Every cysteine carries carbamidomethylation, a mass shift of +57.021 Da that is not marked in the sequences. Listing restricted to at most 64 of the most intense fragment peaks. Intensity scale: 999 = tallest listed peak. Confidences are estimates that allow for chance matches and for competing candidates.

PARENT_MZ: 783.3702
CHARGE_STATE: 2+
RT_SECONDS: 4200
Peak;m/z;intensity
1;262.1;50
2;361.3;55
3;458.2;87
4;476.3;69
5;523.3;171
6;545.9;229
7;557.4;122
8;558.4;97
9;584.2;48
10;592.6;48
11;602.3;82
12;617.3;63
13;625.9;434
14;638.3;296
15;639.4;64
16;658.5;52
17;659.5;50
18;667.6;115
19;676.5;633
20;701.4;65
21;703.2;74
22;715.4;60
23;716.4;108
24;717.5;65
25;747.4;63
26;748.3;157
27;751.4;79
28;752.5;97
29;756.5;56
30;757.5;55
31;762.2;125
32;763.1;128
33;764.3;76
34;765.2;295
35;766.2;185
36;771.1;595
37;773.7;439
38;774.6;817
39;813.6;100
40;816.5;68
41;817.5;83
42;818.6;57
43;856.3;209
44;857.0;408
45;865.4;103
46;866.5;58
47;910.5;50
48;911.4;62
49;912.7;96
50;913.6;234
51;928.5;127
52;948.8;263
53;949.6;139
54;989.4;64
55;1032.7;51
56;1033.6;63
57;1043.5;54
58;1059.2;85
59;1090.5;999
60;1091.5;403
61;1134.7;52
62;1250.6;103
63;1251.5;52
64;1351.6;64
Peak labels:
mz,ion
262.1,y2+ +SR
523.3,y5+ +GGF
638.3,y6+ +D
751.4,y7+ +I
865.4,y8+ +N
1090.5,y10+ +PQ
545.9,y10++
1250.6,y11+ +C
625.9,y11++
1351.6,y12+ +T
676.5,y12++
476.3,b4+
701.4,b6+ +PQ
928.5,b8+ +NI
1043.5,b9+ +D
458.2,b4-H2O+
910.5,b8-H2O+
911.4,b8-NH3+
774.6,prec-H2O++
639.4,y6+ M+1
866.5,y8+ M+1
1091.5,y10+ M+1
1251.5,y11+ M+1
Proposed peptide: TLTCPQNIDGGFSR
Reliability: 0.99
Mods: only the fixed ones
Molecular formula: C65H104N20O23S
Calculated mass: 1564.7304 Da
Error: -2.9 ppm
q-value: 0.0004
Precursor neutral mass: 1564.726 Da

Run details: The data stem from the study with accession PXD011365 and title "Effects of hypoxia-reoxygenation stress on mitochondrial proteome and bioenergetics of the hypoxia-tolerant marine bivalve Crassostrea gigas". The origin of the sample is Magallana gigas. Sample details: material: gill mitochondria; extract: phosphoprotein-enriched mitochondrial proteins. The proteins had been digested by trypsin. These are CID spectra. Low-resolution MS/MS; allow 0.5 m/z on fragment masses.